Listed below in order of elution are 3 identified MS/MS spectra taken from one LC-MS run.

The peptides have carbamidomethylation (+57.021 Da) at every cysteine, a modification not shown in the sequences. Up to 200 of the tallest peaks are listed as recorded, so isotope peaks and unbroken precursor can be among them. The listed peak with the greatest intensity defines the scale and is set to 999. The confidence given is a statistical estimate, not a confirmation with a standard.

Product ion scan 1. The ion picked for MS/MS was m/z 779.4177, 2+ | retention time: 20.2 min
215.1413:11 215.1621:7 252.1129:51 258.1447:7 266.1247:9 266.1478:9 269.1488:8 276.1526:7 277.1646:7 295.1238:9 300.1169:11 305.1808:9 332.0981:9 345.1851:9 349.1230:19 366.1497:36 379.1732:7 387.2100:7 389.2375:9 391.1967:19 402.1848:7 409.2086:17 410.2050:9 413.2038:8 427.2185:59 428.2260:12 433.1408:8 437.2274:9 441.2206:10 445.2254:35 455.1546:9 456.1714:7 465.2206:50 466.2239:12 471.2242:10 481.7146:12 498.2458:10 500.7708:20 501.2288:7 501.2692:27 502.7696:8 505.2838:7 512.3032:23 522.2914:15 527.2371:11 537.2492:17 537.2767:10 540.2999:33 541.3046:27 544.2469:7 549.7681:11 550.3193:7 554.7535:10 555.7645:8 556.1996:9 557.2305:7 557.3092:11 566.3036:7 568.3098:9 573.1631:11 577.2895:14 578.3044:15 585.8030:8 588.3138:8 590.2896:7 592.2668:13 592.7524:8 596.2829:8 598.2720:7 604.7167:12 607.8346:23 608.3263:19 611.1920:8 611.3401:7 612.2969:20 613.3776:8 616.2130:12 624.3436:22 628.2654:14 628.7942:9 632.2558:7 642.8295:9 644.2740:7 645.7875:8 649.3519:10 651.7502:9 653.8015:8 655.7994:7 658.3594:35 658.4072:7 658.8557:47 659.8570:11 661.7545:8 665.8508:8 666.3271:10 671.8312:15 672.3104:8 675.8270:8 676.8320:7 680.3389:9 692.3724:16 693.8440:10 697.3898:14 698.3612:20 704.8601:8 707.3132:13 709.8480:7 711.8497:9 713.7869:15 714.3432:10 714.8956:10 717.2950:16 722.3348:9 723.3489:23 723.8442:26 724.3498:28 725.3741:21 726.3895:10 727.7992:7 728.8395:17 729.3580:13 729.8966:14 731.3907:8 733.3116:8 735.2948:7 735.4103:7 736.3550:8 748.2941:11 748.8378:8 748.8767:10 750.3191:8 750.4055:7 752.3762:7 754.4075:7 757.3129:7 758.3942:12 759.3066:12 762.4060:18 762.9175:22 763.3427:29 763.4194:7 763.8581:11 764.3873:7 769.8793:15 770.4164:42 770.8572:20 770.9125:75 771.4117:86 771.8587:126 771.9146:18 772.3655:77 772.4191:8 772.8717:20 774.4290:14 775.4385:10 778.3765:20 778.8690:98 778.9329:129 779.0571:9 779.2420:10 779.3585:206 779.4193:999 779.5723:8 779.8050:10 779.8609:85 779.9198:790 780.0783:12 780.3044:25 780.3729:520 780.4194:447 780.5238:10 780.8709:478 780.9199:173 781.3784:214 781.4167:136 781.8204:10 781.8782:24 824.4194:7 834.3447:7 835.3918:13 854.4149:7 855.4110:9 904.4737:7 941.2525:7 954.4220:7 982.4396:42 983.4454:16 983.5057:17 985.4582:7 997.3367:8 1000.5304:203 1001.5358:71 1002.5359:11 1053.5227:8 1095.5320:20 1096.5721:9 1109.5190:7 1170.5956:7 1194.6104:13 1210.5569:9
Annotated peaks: 779.4193 -> precursor++ | 1000.5304 -> y(8) | 771.4117 -> precursor-NH3++ 13C | 770.9125 -> precursor-NH3++ | 1001.5358 -> y(8) 13C | 427.2185 -> b(4)-H2O | 658.8557 -> y(11)++ 13C | 770.4164 -> precursor-H2O++ | 445.2254 -> b(4) | 658.3594 -> y(11)++ | 540.2999 -> b(5)-H2O | 607.8346 -> y(10)++ | 612.2969 -> int PEKEQ | 500.7708 -> y(8)++ | 771.9146 -> precursor-NH3++ 13C2 | 983.5057 -> y(8)-NH3 | 774.4290 -> y(6) | 428.2260 -> b(4)-H2O 13C | 1002.5359 -> y(8) 13C2 | 215.1413 -> a(2) | 557.3092 -> y(9)++ | 649.3519 -> y(11)-H2O++ | 775.4385 -> y(6) 13C | 714.8956 -> y(12)++ | 389.2375 -> y(3) | 1096.5721 -> y(9)-NH3 | 772.4191 -> precursor-NH3++ 13C3 | 258.1447 -> y(2)-H2O | 276.1526 -> y(2)
Suggested sequence: EITTLPEKEQIEK [0.99]
Explained intensity: 26%
Apparently also in the isolation window: NHNVIFENSAEASK (2+), giving 305.1808 -> y(3) | 366.1497 -> b(3) | 465.2206 -> b(4) | 578.3044 -> b(5) | 725.3741 -> b(6) | 854.4149 -> b(7) | 982.4396 -> y(9) | 1095.5320 -> y(10)

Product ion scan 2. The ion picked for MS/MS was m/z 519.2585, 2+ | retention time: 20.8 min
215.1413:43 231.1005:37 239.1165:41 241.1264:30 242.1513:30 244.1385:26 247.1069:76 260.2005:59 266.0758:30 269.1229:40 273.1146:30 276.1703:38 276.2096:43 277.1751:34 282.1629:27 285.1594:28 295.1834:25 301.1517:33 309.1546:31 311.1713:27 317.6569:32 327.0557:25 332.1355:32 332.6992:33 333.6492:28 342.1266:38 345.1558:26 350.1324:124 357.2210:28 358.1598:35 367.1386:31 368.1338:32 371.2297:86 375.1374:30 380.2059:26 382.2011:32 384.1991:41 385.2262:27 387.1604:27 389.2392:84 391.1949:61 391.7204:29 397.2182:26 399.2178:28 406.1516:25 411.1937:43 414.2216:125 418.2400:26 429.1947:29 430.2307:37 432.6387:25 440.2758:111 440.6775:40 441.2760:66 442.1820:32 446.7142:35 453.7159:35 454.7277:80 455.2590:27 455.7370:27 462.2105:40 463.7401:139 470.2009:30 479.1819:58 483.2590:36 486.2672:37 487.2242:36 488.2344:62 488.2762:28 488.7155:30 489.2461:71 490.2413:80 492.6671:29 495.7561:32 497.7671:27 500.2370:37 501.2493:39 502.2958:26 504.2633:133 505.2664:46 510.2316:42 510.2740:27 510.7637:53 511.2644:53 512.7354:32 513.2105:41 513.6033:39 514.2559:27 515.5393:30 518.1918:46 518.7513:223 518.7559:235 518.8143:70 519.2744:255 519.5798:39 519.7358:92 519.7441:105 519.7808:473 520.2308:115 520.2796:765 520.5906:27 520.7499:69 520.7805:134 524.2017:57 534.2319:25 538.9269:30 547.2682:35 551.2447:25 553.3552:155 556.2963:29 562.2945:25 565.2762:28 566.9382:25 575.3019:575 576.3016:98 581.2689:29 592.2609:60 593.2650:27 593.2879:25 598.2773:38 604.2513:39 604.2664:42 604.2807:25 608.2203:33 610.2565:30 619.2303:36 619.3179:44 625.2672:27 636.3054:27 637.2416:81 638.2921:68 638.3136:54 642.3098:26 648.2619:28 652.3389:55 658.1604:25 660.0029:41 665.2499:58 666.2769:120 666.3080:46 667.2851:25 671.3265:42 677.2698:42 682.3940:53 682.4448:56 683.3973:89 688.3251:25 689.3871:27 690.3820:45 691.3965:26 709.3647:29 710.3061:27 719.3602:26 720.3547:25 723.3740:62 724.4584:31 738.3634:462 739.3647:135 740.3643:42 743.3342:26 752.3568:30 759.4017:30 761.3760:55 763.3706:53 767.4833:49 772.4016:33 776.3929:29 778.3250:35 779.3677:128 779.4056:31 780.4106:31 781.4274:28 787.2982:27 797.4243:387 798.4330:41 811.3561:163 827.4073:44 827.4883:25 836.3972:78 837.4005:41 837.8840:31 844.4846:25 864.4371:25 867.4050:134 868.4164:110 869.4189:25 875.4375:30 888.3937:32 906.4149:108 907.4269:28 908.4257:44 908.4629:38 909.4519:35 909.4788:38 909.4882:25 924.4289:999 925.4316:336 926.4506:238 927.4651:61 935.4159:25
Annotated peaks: 924.4289 -> y(8) | 575.3019 -> y(5) | 738.3634 -> y(6) | 925.4316 -> y(8) 13C | 739.3647 -> y(6) 13C | 867.4050 -> y(7) | 504.2633 -> y(4) | 350.1324 -> int GEY | 906.4149 -> y(8)-H2O | 576.3016 -> y(5) 13C | 371.2297 -> y(3)-H2O | 389.2392 -> y(3) | 260.2005 -> y(2) | 505.2664 -> y(4) 13C | 740.3643 -> y(6) 13C2 | 358.1598 -> int DEI | 778.3250 -> b(7) | 453.7159 -> y(8)-H2O++ | 429.1947 -> int ADEI | 720.3547 -> y(6)-H2O
Suggested sequence: LGEYADEIK [0.99]
Explained intensity: 26%

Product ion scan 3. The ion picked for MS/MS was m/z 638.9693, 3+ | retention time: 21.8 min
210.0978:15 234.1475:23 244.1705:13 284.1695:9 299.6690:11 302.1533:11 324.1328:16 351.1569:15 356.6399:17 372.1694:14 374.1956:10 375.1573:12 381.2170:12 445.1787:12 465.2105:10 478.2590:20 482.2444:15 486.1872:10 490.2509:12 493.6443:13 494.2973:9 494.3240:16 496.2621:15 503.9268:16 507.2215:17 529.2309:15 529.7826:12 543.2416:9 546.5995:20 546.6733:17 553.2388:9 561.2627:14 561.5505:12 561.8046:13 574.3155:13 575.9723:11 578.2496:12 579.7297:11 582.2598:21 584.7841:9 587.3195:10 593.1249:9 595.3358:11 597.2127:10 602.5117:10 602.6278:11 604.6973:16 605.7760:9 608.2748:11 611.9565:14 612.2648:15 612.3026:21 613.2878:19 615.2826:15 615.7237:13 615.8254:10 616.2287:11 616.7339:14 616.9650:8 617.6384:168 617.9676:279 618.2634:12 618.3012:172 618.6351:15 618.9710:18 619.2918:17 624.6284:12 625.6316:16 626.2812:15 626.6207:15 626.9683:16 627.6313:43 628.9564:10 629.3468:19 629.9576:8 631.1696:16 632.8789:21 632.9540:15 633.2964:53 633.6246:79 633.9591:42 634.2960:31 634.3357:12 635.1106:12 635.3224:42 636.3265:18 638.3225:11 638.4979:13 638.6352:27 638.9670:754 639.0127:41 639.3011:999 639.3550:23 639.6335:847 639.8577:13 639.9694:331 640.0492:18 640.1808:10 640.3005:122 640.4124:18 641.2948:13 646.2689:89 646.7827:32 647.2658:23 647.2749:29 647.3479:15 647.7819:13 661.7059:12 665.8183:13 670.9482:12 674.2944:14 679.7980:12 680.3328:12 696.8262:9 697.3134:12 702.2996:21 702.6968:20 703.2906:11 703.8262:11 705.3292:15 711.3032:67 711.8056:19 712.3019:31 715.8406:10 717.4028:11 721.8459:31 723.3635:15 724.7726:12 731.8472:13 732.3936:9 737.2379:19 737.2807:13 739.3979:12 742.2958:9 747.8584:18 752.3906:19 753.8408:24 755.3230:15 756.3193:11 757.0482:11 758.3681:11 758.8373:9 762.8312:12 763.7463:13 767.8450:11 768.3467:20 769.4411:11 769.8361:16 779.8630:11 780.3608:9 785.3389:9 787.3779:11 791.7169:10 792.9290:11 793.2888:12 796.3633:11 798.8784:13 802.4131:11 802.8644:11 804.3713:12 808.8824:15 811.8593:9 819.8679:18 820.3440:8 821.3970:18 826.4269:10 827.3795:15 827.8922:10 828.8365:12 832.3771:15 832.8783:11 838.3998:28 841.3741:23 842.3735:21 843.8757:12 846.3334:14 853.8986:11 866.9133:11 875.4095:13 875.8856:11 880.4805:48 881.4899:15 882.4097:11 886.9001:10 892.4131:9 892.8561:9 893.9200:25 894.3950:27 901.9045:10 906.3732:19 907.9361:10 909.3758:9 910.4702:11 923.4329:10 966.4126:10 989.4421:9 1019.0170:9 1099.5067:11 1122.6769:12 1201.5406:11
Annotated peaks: 639.3011 -> precursor+++ 13C | 639.6335 -> precursor+++ 13C2 | 638.9670 -> precursor+++ | 639.9694 -> precursor+++ 13C3 | 617.9676 -> precursor-CH4SO+++ 13C | 618.3012 -> precursor-CH4SO+++ 13C2 | 617.6384 -> precursor-CH4SO+++ | 646.2689 -> b(5) | 711.3032 -> b(11)++ | 633.2964 -> precursor-NH3+++ | 880.4805 -> y(7) | 635.3224 -> y(10)++ | 646.7827 -> b(10)++ | 712.3019 -> b(11)++ 13C2 | 647.2749 -> b(5) 13C | 234.1475 -> y(2) | 841.3741 -> b(13)++ | 582.2598 -> b(9)++ | 702.2996 -> b(11)-H2O++ | 768.3467 -> b(12)++ 13C | 711.8056 -> b(11)++ 13C | 752.3906 -> y(6) | 906.3732 -> b(7) | 632.9540 -> precursor-H2O+++ | 496.2621 -> y(8)-H2O++ | 618.6351 -> precursor-CH4SO+++ 13C3 | 832.3771 -> b(13)-H2O++ | 881.4899 -> y(7) 13C | 561.8046 -> y(9)++ | 445.1787 -> b(7)-NH3++ | 618.2634 -> a(5) | 793.2888 -> b(6) | 381.2170 -> y(3) | 875.8856 -> b(14)-H2O++ | 767.8450 -> b(12)++ | 832.8783 -> b(13)-H2O++ 13C | 494.2973 -> y(4) | 758.8373 -> b(12)-H2O++ | 892.4131 -> y(14)++
Suggested sequence: MRENDM[Oxidation]LEKEEIFSK [0.99]
Explained intensity: 64%

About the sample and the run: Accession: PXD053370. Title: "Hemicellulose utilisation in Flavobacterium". Sample species: Flavobacterium sp. F52. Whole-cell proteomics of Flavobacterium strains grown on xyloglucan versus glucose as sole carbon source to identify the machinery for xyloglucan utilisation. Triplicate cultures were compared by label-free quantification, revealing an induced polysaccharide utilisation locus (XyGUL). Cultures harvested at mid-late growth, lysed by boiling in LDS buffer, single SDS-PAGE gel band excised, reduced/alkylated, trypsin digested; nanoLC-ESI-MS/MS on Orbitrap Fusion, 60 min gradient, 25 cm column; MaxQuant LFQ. Recorded for this sample: strain: DSM2064 (UW101); material: whole cells; medium: minimal A medium with xyloglucan. Digested with trypsin. The data come from Orbitrap Fusion.